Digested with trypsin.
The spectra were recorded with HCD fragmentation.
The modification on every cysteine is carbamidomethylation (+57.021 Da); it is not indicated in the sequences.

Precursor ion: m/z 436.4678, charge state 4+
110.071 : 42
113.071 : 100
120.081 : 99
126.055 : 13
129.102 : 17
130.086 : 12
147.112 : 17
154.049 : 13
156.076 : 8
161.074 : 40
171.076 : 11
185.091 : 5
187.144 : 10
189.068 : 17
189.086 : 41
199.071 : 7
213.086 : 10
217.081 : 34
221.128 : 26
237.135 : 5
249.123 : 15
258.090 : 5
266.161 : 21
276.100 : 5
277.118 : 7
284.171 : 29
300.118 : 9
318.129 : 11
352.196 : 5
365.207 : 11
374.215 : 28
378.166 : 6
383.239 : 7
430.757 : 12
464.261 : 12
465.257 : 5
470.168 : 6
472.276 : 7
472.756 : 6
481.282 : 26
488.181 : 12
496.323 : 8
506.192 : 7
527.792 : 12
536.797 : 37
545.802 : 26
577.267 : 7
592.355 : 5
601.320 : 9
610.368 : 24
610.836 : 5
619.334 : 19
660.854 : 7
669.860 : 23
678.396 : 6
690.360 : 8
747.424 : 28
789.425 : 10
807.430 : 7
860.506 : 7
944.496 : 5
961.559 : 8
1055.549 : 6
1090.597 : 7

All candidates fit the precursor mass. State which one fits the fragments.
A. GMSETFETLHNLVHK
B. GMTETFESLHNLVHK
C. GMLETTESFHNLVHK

A, sequence GMSETFETLHNLVHK. The counts of b and y ions that match are 18 for A, 10 for B and 8 for C.

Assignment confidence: 0.99
What each peak is:
110.071 → immonium H
120.081 → immonium F
129.102 → y(1)-H2O
130.086 → y(1)-NH3
147.112 → y(1)
161.074 → a(2)
189.068 → b(2)
189.086 → internal SE-CO
199.071 → internal SE-H2O
217.081 → internal SE
221.128 → internal TF-CO
237.135 → internal VH
249.123 → internal TF
258.090 → b(3)-H2O
266.161 → y(2)-H2O
276.100 → b(3)
277.118 → internal FE
284.171 → y(2)
300.118 → internal SET-H2O
318.129 → internal SET
352.196 → internal TLH
374.215 → y(6)^2
378.166 → internal ETF
383.239 → y(3)
430.757 → y(7)^2
464.261 → internal HNLV
472.276 → y(8)-H2O^2
481.282 → y(8)^2
488.181 → b(5)-H2O
496.323 → y(4)
506.192 → b(5)
536.797 → y(9)-H2O^2
545.802 → y(9)^2
610.368 → y(5)
619.334 → y(10)^2
660.854 → y(11)-H2O^2
669.860 → y(11)^2
747.424 → y(6)
860.506 → y(7)
961.559 → y(8)
1090.597 → y(9)